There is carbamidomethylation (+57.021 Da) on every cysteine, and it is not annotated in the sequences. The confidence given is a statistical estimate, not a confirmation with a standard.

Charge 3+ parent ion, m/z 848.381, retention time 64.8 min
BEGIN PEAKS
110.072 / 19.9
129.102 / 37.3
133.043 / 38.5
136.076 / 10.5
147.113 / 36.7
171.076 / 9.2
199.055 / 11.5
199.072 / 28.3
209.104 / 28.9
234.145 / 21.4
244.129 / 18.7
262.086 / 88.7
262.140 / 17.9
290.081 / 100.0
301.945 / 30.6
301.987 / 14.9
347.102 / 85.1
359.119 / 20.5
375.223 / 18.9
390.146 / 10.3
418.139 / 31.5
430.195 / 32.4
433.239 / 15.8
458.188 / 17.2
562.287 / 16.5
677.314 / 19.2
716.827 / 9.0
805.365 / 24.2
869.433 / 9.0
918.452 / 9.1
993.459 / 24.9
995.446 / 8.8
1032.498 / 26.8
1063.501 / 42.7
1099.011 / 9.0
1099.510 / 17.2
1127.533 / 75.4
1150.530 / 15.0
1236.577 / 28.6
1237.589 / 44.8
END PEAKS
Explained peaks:
147.11 y1
234.15 y2
433.24 y4
562.29 y5
677.31 y6
805.37 y7
918.45 y8
1032.50 y9
869.43 y15^2+
1063.50 y19^2+
1099.01 y20^2+
1127.53 y21^2+
290.08 b2
347.10 b3
418.14 b4
129.10 y1-18
133.04 a1
262.09 a2
390.15 a4
244.13 int DK
136.08 imm(Y)
1099.51 y20^2+ isotope
Sequence: CEGAGDSESVLDKYNLQDEAQSK
Chance of being right: 0.99
Chemical formula: C103H163N29O44S
Calculated monoisotopic mass: 2542.1129 Da
Matched intensity: 66%
Measured neutral mass: 2542.121 Da
Order not fixed by the main ion series: C1-E2, G5-E8, S9-Y14, A20-Q21
Probable co-eluting peptide: ADDGVSGVATEEDAVMK (2+), giving b4 359.12, b5 458.19, y9 993.46, y12 1236.58

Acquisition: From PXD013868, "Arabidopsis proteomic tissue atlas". Organism(s): Arabidopsis thaliana. Sample details: strain: Columbia-0; genotype: wild type. The digest was prepared with trypsin. Fragmentation was carried out by HCD, with Q Exactive HF as the instrument.